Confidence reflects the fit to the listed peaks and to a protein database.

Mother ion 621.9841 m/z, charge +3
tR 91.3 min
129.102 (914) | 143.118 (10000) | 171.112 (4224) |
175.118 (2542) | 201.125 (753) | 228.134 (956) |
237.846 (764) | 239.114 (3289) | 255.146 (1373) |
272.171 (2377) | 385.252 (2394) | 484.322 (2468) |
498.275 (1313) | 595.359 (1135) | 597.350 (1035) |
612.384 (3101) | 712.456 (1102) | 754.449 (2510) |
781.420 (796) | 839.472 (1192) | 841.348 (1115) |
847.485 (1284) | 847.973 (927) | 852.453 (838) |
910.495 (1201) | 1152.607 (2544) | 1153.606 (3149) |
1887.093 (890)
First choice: THFNPEDLAELVHSVR
Certainty: strong, 90%
Modified residues: none
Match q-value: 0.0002
Identified fragments: y1 (175.118); b2 (239.114); y4 (498.275); y5 (597.350); y7 (839.472); b7 (841.348)

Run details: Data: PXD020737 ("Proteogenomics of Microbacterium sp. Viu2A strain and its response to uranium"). The specimen is from Microbacterium sp. Sample conditions: strain: Viu2A. Digest: trypsin. For these measurements the instrument was Q Exactive HF.